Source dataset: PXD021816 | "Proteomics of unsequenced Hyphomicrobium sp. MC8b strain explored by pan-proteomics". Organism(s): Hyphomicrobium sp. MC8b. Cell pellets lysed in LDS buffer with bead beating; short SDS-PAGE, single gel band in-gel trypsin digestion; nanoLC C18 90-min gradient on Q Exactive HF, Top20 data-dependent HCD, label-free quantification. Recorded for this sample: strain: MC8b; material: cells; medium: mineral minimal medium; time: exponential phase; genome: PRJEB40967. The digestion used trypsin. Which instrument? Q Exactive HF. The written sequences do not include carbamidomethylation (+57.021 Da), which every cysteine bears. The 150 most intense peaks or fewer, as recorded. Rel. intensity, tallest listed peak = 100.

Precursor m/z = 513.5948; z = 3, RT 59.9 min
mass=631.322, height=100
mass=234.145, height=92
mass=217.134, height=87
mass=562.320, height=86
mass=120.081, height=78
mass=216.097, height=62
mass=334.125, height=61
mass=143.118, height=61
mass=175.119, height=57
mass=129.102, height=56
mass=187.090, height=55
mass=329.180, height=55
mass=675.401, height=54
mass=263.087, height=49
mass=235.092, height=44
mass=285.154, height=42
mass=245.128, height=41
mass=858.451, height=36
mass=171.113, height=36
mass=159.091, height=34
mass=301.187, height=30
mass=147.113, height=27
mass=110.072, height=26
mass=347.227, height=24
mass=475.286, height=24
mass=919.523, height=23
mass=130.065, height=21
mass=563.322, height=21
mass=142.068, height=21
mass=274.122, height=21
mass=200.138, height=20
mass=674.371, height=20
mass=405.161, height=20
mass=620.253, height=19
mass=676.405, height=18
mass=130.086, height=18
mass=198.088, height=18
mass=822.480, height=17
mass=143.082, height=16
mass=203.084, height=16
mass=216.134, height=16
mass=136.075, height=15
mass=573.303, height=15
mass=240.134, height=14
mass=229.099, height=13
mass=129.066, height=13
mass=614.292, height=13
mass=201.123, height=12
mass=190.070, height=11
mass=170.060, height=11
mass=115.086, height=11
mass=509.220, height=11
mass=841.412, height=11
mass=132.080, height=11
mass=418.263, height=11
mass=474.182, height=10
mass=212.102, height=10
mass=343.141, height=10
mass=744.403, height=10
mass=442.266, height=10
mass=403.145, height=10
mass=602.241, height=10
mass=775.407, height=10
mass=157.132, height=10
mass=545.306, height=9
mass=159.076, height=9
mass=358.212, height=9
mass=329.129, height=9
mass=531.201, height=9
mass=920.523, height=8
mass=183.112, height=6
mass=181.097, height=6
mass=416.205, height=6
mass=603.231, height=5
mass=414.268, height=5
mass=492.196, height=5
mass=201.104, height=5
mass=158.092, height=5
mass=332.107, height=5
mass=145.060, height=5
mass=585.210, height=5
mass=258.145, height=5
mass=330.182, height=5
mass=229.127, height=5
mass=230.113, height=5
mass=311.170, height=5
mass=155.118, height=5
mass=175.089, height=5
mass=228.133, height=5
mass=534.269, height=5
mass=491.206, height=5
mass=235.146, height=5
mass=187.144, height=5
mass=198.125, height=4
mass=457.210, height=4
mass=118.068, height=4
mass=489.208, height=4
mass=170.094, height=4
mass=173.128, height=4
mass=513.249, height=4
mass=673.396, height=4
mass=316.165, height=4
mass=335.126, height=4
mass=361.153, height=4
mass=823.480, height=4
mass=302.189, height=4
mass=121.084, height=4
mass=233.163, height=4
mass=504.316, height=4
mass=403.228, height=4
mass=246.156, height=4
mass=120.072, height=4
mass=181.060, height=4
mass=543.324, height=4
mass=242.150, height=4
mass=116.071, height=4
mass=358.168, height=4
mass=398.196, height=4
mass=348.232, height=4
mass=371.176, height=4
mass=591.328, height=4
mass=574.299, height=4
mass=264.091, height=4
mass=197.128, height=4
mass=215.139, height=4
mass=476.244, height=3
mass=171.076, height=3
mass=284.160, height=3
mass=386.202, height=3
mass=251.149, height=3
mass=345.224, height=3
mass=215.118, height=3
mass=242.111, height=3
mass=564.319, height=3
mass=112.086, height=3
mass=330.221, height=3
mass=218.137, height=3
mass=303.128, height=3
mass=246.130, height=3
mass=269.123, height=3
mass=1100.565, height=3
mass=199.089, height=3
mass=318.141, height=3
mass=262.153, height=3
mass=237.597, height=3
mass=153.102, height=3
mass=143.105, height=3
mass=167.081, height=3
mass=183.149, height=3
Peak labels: 120.08 = imm(F), 121.08 = imm(F)+i, 129.10 = y1-H2O, 130.09 = y1-NH3, 147.11 = y1, 198.09 = int SGA-H2O, 199.09 = int SGA-H2O+i, 201.12 = y4-NH3(2+), 212.10 = int AAS-H2O, 216.10 = int SGA, 216.13 = y2-H2O, 230.11 = int AAS, 234.15 = y2, 235.09 = a2, 235.15 = y2+i, 240.13 = int ISG-H2O, 242.15 = int GAI, 258.15 = int ISG, 263.09 = b2, 264.09 = b2+i, 274.12 = int MAA, 329.18 = int ISGA, 330.18 = int ISGA+i, 334.13 = b3, 335.13 = b3+i, 347.23 = y3, 348.23 = y3+i, 358.21 = int PFI, 361.15 = int MAAS, 403.23 = y8-NH3(2+), 405.16 = b4, 418.26 = y4, 474.18 = b5-H2O, 475.29 = y5, 492.20 = b5, 562.32 = y6, 563.32 = y6+i, 573.30 = int PFISGA, 602.24 = b6-H2O, 603.23 = b6-NH3, 620.25 = b6, 675.40 = y7, 676.41 = y7+i, 822.48 = y8, 823.48 = y8+i, 919.52 = y9, 920.52 = y9+i
Hits: {"MMAASQPFISGAISK": "confident"}
Modifications: none | Calculated mass: 1537.7633 Da | Precursor error: -0.5 ppm | Explained intensity: 47% | Bond coverage: 13 of 14 | Precursor neutral mass: 1537.763 Da | Order not shown by the fragments: none